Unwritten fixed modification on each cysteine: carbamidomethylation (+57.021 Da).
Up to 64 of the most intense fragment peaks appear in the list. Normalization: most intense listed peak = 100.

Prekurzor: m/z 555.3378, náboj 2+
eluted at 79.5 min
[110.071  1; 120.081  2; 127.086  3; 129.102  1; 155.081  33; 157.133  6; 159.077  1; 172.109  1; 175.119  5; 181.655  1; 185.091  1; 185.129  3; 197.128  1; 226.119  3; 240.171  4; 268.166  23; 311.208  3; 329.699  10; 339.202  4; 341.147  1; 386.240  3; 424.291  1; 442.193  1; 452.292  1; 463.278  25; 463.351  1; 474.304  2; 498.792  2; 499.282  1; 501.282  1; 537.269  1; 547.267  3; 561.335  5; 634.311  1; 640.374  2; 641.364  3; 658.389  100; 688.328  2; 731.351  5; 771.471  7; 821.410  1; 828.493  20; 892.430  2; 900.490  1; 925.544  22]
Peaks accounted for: 175.119 (y1 +R), 474.304 (y4 +SVI), 561.335 (y5 +S), 658.389 (y6 +P), 329.699 (y6²⁺), 771.471 (y7 +L), 386.240 (y7²⁺), 828.493 (y8 +G), 925.544 (y9 +P), 463.278 (y9²⁺), 498.792 (y10²⁺ +A), 185.129 (b2 +IA), 339.202 (b4 +PG), 452.292 (b5 +L), 640.374 (y6-H2O), 641.364 (y6-NH3), 157.133 (a2), 311.208 (a4), 424.291 (a5), 127.086 (int. PG-CO), 155.081 (int. PG), 185.091 (int. PS), 226.119 (int. APG), 268.166 (int. PGL)
Peptide: IAPGLPSSVIR [firm]
Chemical formula: C50H88N14O14 | Monoisotopic mass: 1108.6604 Da | Precursor error: +0.5 ppm | Intensity explained: 89% | Protein: Indole-3-glycerol phosphate synthase (trpC, P9WFX7) | Protein positions: 206-216 | Order taken from the database: S8-I10

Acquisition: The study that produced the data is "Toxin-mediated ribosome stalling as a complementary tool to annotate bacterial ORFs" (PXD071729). Taxonomy: Mycobacterium tuberculosis H37Rv. Digestion protease: trypsin. The instrument in this experiment was Orbitrap Eclipse.